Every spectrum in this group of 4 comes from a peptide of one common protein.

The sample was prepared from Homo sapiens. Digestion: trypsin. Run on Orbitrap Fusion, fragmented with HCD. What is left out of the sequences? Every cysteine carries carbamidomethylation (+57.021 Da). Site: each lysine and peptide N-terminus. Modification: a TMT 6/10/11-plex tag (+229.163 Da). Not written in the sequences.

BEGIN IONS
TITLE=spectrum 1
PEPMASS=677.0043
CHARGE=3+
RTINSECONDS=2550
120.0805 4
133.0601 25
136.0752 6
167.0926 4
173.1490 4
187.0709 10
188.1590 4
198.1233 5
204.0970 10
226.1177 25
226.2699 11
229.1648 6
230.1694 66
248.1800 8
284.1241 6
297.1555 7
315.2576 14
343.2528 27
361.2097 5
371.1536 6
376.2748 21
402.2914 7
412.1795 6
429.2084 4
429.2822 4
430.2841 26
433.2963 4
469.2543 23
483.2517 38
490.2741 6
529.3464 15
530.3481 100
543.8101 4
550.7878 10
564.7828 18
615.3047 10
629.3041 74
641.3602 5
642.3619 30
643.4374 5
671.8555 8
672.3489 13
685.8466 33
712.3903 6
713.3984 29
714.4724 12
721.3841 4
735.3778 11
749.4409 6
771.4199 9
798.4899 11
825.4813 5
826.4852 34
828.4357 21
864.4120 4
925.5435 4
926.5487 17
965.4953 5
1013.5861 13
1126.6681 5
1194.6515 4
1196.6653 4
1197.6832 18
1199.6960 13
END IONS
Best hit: QEGQVGHYELVMPQAN - firm, 99%
Assignments:
mz,ion
133.0601,y1
136.0752,Imm-Y
187.0709,y2-NH3
204.0970,y2
230.1694,cleaved tag
297.1555,int(PQA)
412.1795,y4-NH3
429.2084,y4
469.2543,b2-H2O
483.2517,b7^2
564.7828,b8^2
629.3041,b9^2
672.3489,b4
685.8466,b10^2
735.3778,b11^2
771.4199,b5
828.4357,b6
965.4953,b7

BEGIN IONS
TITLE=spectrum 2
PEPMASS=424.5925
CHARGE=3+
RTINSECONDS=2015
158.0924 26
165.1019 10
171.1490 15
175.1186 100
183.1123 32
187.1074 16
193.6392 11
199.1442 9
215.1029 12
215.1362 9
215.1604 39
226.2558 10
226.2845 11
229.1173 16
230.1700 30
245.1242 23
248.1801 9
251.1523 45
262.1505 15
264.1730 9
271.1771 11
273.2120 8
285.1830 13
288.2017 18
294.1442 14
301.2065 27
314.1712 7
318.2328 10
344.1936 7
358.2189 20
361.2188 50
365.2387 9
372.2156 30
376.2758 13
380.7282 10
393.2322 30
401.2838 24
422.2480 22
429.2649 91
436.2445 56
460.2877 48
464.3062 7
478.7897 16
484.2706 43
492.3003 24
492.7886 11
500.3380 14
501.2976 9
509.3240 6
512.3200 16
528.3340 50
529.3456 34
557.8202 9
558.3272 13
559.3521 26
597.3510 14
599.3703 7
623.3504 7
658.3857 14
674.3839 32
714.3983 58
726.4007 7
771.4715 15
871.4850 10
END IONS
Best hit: RDIEQIIR - firm, 99%
Assignments:
mz,ion
158.0924,y1-NH3
175.1186,y1
193.6392,b1^2
230.1700,cleaved tag
251.1523,b2^2
271.1771,y2-NH3
288.2017,y2
372.2156,b4^2
401.2838,y3
436.2445,b5^2
484.2706,b2-NH3
492.7886,b6^2
501.2976,b2
512.3200,y4-NH3
529.3456,y4
597.3510,b3-NH3
658.3857,y5
726.4007,b4-NH3
771.4715,y6
871.4850,b5

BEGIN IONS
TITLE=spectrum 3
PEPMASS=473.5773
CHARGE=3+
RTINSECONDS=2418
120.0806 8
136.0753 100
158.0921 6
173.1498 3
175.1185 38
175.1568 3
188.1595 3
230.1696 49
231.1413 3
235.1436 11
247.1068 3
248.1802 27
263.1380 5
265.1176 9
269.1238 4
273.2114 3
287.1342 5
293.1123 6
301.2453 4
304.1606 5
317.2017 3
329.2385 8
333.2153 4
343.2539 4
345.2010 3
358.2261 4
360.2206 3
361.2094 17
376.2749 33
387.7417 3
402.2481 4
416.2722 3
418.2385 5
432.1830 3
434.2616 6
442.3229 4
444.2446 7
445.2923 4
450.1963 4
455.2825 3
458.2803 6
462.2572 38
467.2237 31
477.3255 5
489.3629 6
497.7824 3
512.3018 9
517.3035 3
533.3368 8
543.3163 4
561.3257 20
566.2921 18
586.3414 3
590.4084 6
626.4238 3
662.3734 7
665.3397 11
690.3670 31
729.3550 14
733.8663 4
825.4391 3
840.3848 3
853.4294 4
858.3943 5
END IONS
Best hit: MTVEYVYER - firm, 99%
Assignments:
mz,ion
136.0753,Imm-Y
158.0921,y1-NH3
175.1185,y1
230.1696,cleaved tag
235.1436,int(YV-CO)
263.1380,int(YV)
265.1176,int(EY-CO)
287.1342,y2-NH3
293.1123,int(EY)
304.1606,y2
333.2153,a1
361.2094,b1
434.2616,a2
444.2446,b2-H2O
450.1963,y3-NH3
462.2572,b2
467.2237,y3
543.3163,b3-H2O
561.3257,b3
566.2921,y4
662.3734,a4
690.3670,b4
729.3550,y5
825.4391,a5
840.3848,y6-H2O
853.4294,b5
858.3943,y6

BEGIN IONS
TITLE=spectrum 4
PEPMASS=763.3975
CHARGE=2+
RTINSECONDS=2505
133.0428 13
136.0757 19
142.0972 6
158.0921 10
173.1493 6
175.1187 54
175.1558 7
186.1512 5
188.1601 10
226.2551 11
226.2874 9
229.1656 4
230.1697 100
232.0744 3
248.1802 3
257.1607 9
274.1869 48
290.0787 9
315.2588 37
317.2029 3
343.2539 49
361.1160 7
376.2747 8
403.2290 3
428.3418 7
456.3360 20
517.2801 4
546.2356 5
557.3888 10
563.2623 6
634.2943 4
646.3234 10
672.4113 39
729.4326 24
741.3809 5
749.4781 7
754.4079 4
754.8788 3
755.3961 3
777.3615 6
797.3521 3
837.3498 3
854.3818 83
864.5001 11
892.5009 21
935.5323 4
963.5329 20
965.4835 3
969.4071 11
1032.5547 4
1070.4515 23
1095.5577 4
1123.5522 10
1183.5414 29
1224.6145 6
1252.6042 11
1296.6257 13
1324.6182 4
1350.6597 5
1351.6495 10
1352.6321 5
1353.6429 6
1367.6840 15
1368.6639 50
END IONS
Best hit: LLTDGYACEVR - firm, 99%
Assignments:
mz,ion
133.0428,Imm-C(cam)
136.0757,Imm-Y
158.0921,y1-NH3
175.1187,y1
230.1697,cleaved tag
232.0744,int(AC)
257.1607,y2-NH3
274.1869,y2
290.0787,int(CE)
315.2588,a1
343.2539,b1
361.1160,int(ACE)
403.2290,y3
428.3418,a2
456.3360,b2
546.2356,y4-NH3
557.3888,b3
563.2623,y4
634.2943,y5
672.4113,b4
729.4326,b5
754.8788,precursor-NH3^2
797.3521,y6
837.3498,y7-NH3
854.3818,y7
864.5001,a6
892.5009,b6
935.5323,a7
963.5329,b7
969.4071,y8
1070.4515,y9
1123.5522,b8
1183.5414,y10
1224.6145,a9
1252.6042,b9

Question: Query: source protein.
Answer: NF-kappa-B-repressing factor (NKRF, O15226).

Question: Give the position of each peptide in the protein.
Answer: LLTDGYACEVR (235-245), MTVEYVYER (464-472), RDIEQIIR (604-611), QEGQVGHYELVMPQAN (675-690).

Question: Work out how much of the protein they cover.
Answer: The coverage comes to 44 of 690 residues, or 6%.